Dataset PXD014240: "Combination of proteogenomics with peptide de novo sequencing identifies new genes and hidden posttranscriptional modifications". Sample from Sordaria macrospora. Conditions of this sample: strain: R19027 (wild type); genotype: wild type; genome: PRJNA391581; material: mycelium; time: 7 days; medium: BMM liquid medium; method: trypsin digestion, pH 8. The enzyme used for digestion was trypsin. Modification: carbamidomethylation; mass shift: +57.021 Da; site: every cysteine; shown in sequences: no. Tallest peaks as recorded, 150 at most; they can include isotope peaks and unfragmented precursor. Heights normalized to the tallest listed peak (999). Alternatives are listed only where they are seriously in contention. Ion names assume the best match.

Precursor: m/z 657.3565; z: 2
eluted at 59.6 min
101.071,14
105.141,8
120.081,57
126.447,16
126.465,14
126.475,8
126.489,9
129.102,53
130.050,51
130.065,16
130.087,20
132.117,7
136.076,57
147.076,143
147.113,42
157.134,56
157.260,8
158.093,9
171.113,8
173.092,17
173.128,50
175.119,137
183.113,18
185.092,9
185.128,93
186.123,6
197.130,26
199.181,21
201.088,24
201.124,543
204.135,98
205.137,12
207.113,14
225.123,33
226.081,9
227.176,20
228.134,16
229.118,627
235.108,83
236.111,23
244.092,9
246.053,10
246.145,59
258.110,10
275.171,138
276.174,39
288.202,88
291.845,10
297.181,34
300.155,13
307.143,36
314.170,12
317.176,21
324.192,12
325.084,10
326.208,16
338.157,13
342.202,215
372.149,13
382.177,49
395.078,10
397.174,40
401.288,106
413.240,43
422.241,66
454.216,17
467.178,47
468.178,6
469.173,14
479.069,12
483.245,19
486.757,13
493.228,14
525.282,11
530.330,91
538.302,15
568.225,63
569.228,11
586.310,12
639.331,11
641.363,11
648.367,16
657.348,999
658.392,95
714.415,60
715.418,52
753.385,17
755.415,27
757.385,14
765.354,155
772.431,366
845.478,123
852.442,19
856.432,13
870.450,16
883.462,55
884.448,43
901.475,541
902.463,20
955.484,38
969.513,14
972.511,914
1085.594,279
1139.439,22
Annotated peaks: 972.511: y8 | 229.118: b2 | 201.124: a2 | 901.475: y7 | 772.431: y6 | 1085.594: y9 | 342.202: b3 | 175.119: y1 | 401.288: y3 | 185.128: internal LA | 530.330: y4 | 288.202: y2 | 157.134: internal LA-CO | 883.462: y7-H2O | 884.448: y7-NH3 | 413.240: b4 | 955.484: y8-NH3 | 201.088: internal AE | 199.181: internal LL-CO | 227.176: internal LL | 173.092: internal AE-CO | 101.071: imm. Q | 372.149: internal ENQ | 486.757: y8²⁺ | 314.170: internal LAE | 324.192: b3-H2O | 641.363: y5-NH3 | 258.110: internal QE | 158.093: y1-NH3 | 226.081: internal EN-H2O | 244.092: internal EN
Shortlist:
  DLLAENQELLR, probability 99%
Modified residues: none
Calculated monoisotopic mass: 1312.6987 Da
Mass error: -0.2 ppm
Bond coverage: 8 of 10
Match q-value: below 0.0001
Protein match: Uncharacterized protein (SMACR_06903, A0A8S8ZXC5)
Position in protein: 245-255
Organism: Sordaria macrospora
Neutral mass: 1312.698 Da